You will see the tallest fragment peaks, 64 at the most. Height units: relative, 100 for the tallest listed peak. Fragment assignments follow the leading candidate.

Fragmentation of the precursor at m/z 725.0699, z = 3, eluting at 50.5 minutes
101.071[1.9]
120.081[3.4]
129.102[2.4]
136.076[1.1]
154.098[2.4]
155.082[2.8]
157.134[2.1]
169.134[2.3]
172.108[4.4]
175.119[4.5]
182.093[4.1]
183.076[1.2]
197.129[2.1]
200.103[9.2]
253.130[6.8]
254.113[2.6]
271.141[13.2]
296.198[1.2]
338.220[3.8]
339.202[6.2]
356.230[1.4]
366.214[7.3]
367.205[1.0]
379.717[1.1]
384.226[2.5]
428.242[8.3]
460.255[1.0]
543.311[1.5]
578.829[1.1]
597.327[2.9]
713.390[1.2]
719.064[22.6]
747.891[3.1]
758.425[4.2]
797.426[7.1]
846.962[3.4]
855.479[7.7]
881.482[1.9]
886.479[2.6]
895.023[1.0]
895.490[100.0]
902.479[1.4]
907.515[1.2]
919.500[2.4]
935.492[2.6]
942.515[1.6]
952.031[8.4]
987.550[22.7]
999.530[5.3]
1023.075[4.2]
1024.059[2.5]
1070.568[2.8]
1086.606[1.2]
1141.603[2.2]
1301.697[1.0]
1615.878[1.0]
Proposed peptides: unidentified

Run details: Species in the dataset: Nitratidesulfovibrio vulgaris str. Hildenborough and Methanococcus maripaludis S2. Protease: trypsin. The fragmentation method was HCD, and the measurements were made on Orbitrap Exploris 480.